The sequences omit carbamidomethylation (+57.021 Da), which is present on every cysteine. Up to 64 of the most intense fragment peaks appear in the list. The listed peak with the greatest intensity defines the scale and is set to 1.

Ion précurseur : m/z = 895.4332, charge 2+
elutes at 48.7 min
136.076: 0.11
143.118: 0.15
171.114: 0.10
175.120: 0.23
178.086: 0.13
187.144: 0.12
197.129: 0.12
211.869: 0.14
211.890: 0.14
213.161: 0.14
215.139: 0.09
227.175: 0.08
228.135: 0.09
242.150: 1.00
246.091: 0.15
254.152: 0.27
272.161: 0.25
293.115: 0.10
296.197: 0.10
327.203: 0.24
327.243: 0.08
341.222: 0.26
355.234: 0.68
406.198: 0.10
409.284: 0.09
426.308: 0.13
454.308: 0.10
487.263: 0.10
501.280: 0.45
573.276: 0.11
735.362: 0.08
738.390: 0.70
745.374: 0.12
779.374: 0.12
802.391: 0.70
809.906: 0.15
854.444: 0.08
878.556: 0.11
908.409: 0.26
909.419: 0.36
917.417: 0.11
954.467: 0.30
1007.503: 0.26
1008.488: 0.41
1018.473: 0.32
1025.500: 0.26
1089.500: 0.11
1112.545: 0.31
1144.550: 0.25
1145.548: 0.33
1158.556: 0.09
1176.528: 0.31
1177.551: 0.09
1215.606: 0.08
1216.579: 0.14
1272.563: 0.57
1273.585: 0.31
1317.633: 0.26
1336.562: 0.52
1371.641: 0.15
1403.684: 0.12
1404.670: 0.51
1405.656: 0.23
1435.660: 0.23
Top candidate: GAILVCSATDGPM(+15.99)PQTR (confident, 99%)
Mods: oxidation on M13
Elemental formula: C73H124N22O26S2
Error: +1.1 ppm
Explained intensity: 46%
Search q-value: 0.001
Measured neutral mass: 1788.852 Da
Cleavage: one end was not made by the enzyme
Matched peaks:
136.076: 0.11 [none]
143.118: 0.15 [none]
171.114: 0.10 [none]
175.120: 0.23 [y1]
178.086: 0.13 [none]
187.144: 0.12 [none]
197.129: 0.12 [none]
211.869: 0.14 [none]
211.890: 0.14 [none]
213.161: 0.14 [none]
215.139: 0.09 [none]
227.175: 0.08 [none]
228.135: 0.09 [none]
242.150: 1.00 [b3]
246.091: 0.15 [none]
254.152: 0.27 [none]
272.161: 0.25 [none]
293.115: 0.10 [none]
296.197: 0.10 [none]
327.203: 0.24 [none]
327.243: 0.08 [a4]
341.222: 0.26 [none]
355.234: 0.68 [b4]
406.198: 0.10 [none]
409.284: 0.09 [none]
426.308: 0.13 [a5]
454.308: 0.10 [b5]
487.263: 0.10 [none]
501.280: 0.45 [y4]
573.276: 0.11 [none]
735.362: 0.08 [none]
738.390: 0.70 [y7-CH4SO]
745.374: 0.12 [y6]
779.374: 0.12 [none]
802.391: 0.70 [y7]
809.906: 0.15 [none]
854.444: 0.08 [none]
878.556: 0.11 [none]
908.409: 0.26 [none]
909.419: 0.36 [none]
917.417: 0.11 [y8]
954.467: 0.30 [y9-CH4SO]
1007.503: 0.26 [none]
1008.488: 0.41 [none]
1018.473: 0.32 [y9]
1025.500: 0.26 [y10-CH4SO]
1089.500: 0.11 [y10]
1112.545: 0.31 [none]
1144.550: 0.25 [none]
1145.548: 0.33 [none]
1158.556: 0.09 [none]
1176.528: 0.31 [y11]
1177.551: 0.09 [none]
1215.606: 0.08 [none]
1216.579: 0.14 [none]
1272.563: 0.57 [y12-CH4SO]
1273.585: 0.31 [none]
1317.633: 0.26 [none]
1336.562: 0.52 [y12]
1371.641: 0.15 [y13-CH4SO]
1403.684: 0.12 [none]
1404.670: 0.51 [none]
1405.656: 0.23 [none]
1435.660: 0.23 [none]

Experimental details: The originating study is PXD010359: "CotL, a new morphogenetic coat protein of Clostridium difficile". Organism(s): Clostridioides difficile 630. Recorded for this sample: strain: 630; material: spores; extract: total spore proteins, urea 8 M. Proteolysis: trypsin. Run on Q Exactive HF, fragmented with HCD.